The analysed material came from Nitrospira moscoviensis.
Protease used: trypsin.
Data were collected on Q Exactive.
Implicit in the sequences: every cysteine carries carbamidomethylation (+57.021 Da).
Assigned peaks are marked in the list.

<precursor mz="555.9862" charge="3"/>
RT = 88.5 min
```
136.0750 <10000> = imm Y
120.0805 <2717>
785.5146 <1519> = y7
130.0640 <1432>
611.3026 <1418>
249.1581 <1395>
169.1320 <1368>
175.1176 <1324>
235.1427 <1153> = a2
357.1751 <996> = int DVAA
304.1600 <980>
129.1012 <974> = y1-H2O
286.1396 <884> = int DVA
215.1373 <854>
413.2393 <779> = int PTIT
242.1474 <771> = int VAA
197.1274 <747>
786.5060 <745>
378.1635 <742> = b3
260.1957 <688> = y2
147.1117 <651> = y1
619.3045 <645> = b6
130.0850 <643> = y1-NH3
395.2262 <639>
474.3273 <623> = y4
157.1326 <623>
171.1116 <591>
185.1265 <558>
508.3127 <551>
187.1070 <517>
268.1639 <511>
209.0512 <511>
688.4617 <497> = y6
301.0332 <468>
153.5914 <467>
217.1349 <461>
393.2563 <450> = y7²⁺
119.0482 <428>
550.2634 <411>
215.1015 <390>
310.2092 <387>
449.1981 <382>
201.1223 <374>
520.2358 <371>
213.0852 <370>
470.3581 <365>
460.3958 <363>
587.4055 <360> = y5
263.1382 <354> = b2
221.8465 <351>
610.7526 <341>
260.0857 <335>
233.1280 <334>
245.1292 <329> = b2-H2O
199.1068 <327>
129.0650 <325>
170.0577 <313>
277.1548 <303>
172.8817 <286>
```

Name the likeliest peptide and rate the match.
- YVDVAAVYPTITILK (near certain)

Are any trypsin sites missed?
Zero missed sites.

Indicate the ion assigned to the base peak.
m/z 136.0750: imm Y, the immonium ion of tyrosine.

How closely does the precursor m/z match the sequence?
By calculation the m/z is 555.9869, which means an error of -1.3 ppm.